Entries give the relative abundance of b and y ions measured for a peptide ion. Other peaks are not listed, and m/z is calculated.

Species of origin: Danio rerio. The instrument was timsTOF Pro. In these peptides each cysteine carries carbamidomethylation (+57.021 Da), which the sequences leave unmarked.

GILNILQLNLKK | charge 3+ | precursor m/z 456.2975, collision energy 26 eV
x=1083.688 y=7.8 [y9]
x=969.646 y=18.8 [y8]
x=856.561 y=100.0 [y7]
x=743.477 y=64.9 [y6]
x=624.408 y=5.1 [b6]
x=615.419 y=55.3 [y5]
x=598.890 y=42.9 [y10 2+]
x=542.348 y=44.5 [y9 2+]
x=511.324 y=13.0 [b5]
x=502.335 y=18.8 [y4]
x=485.326 y=11.2 [y8 2+]
x=428.784 y=31.5 [y7 2+]
x=398.240 y=9.2 [b4]
x=388.292 y=8.3 [y3]
x=372.242 y=12.8 [y6 2+]
x=308.213 y=14.8 [y5 2+]
x=284.197 y=10.3 [b3]
x=275.208 y=11.4 [y2]

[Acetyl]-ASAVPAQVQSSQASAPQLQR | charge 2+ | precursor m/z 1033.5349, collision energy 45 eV
x=1399.729 y=6.4 [y13]
x=1300.660 y=6.4 [y12]
x=1267.628 y=6.4 [b13]
x=1172.602 y=14.3 [y11]
x=1085.570 y=6.4 [y10]
x=998.538 y=7.9 [y9]
x=894.468 y=13.6 [b9]
x=870.479 y=47.1 [y8]
x=799.442 y=24.3 [y7]
x=766.409 y=32.9 [b8]
x=712.410 y=65.0 [y6]
x=667.341 y=30.0 [b7]
x=641.373 y=100.0 [y5]
x=544.320 y=30.7 [y4]
x=539.282 y=41.4 [b6]
x=468.245 y=15.0 [b5]
x=416.262 y=47.9 [y3]
x=371.193 y=79.3 [b4]
x=303.178 y=27.1 [y2]
x=272.124 y=55.0 [b3]

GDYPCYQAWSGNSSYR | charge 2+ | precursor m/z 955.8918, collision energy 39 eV
x=1318.581 y=43.3 [y11]
x=1155.518 y=24.7 [y10]
x=1141.441 y=38.1 [b9]
x=1027.459 y=41.2 [y9]
x=956.422 y=80.4 [y8]
x=955.361 y=44.3 [b8]
x=884.324 y=22.7 [b7]
x=770.343 y=72.2 [y7]
x=756.266 y=11.3 [b6]
x=683.311 y=41.2 [y6]
x=626.289 y=9.3 [y5]
x=593.202 y=9.3 [b5]
x=512.246 y=44.3 [y4]
x=433.172 y=20.6 [b4]
x=425.214 y=40.2 [y3]
x=338.182 y=100.0 [y2]
x=336.119 y=45.4 [b3]

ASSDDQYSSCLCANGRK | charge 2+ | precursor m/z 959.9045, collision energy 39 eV
x=1214.463 y=56.1 [b11]
x=1152.525 y=87.9 [y10]
x=978.461 y=28.8 [y8]
x=854.316 y=31.8 [b8]
x=818.430 y=16.7 [y7]
x=705.346 y=56.1 [y6]
x=604.221 y=100.0 [b6]
x=545.315 y=13.6 [y5]
x=476.162 y=71.2 [b5]
x=474.278 y=15.1 [y4]

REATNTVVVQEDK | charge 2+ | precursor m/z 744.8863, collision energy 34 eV
x=1342.660 y=7.6 [b12]
x=1332.664 y=7.6 [y12]
x=1227.633 y=17.8 [b11]
x=1098.590 y=38.1 [b10]
x=970.532 y=74.6 [b9]
x=871.463 y=46.6 [b8]
x=816.446 y=32.2 [y7]
x=772.395 y=100.0 [b7]
x=717.378 y=34.7 [y6]
x=673.326 y=39.0 [b6]
x=618.309 y=70.4 [y5]
x=572.279 y=61.0 [b5]
x=519.241 y=63.6 [y4]
x=391.182 y=52.5 [y3]
x=357.188 y=39.8 [b3]
x=262.140 y=37.3 [y2]

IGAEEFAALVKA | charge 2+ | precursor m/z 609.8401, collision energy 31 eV
x=1105.589 y=82.5 [y11]
x=1048.567 y=22.5 [y10]
x=1001.530 y=15.9 [b10]
x=977.530 y=94.4 [y9]
x=902.462 y=4.1 [b9]
x=848.488 y=86.6 [y8]
x=789.378 y=43.8 [b8]
x=719.445 y=100.0 [y7]
x=718.341 y=14.4 [b7]
x=647.304 y=24.4 [b6]
x=572.377 y=48.1 [y6]
x=501.340 y=69.7 [y5]
x=500.235 y=3.4 [b5]
x=430.302 y=45.0 [y4]
x=371.193 y=9.7 [b4]
x=317.218 y=17.8 [y3]
x=242.150 y=20.6 [b3]
x=218.150 y=7.5 [y2]

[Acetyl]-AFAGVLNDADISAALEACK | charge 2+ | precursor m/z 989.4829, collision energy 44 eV
x=1646.805 y=0.7 [y16]
x=1589.784 y=3.2 [y15]
x=1490.716 y=2.0 [y14]
x=1377.631 y=5.8 [y13]
x=1358.659 y=1.3 [b14]
x=1263.589 y=0.7 [y12]
x=1216.584 y=0.7 [b12]
x=1148.562 y=4.4 [y11]
x=1129.552 y=3.4 [b11]
x=1077.525 y=5.6 [y10]
x=1016.468 y=2.9 [b10]
x=962.498 y=0.7 [y9]
x=901.441 y=3.8 [b9]
x=849.413 y=21.7 [y8]
x=830.404 y=5.0 [b8]
x=762.381 y=6.1 [y7]
x=715.377 y=0.7 [b7]
x=691.344 y=4.2 [y6]
x=620.307 y=0.7 [y5]
x=601.334 y=7.2 [b6]
x=507.223 y=8.3 [y4]
x=488.250 y=54.8 [b5]
x=389.182 y=100.0 [b4]
x=378.181 y=7.9 [y3]
x=307.143 y=5.7 [y2]
x=261.123 y=7.0 [b2]

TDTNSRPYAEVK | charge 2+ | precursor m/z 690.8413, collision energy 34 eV
x=1234.570 y=45.7 [b11]
x=1164.601 y=58.6 [y10]
x=1135.501 y=65.7 [b10]
x=1063.553 y=50.0 [y9]
x=1006.459 y=27.1 [b9]
x=949.510 y=14.3 [y8]
x=935.422 y=35.7 [b8]
x=862.478 y=74.3 [y7]
x=772.358 y=40.0 [b7]
x=706.377 y=100.0 [y6]
x=675.306 y=47.1 [b6]
x=609.324 y=68.6 [y5]
x=519.205 y=58.6 [b5]
x=446.261 y=65.7 [y4]
x=432.173 y=61.4 [b4]
x=375.224 y=31.4 [y3]
x=246.181 y=97.1 [y2]
x=217.082 y=50.0 [b2]